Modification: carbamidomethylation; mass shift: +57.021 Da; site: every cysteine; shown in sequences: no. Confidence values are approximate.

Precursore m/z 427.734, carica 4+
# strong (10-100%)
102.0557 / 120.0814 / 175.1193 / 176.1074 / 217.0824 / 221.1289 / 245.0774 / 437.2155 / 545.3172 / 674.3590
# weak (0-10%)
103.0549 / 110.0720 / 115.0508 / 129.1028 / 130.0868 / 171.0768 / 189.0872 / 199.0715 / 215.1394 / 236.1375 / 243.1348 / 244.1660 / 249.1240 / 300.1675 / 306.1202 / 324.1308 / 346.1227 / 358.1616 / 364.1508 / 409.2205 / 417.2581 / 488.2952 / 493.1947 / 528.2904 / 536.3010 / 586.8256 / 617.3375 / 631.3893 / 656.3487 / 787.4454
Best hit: HADIVTTTTHK[GG]TLR 90%
PTMs: a diglycine remnant of ubiquitin on K11 | Chemical formula: C72H122N24O24 | Monoisotopic mass: 1706.9064 Da | Matched intensity: 16% | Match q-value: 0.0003 | Source protein: Serine hydroxymethyltransferase, mitochondrial (SHMT2, P34897) | Organism: Homo sapiens | Order taken from the database: H1-D3, T7-H10, K11-L13
Marked peaks: imm(H) = 110.0720; y1 = 175.1193; b3-H2O = 306.1202; b3 = 324.1308; a4 = 409.2205; b4 = 437.2155; y8²⁺ = 536.3010; y9²⁺ = 586.8256; y4 = 631.3893

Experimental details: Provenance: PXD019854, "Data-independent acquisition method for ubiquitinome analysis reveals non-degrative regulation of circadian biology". The material is from Homo sapiens. Conditions of this sample: strain: U2OS; material: cells; treatment: MG132 (proteasome inhibitor); dose: 10 µM; time: 4 h; medium: DMEM with 10% fetal bovine serum; extract: diGly (K-ε-GG) antibody enrichment; fraction: pool P2. The peptides come from proteins digested with trypsin. Acquisition: HCD on Q Exactive.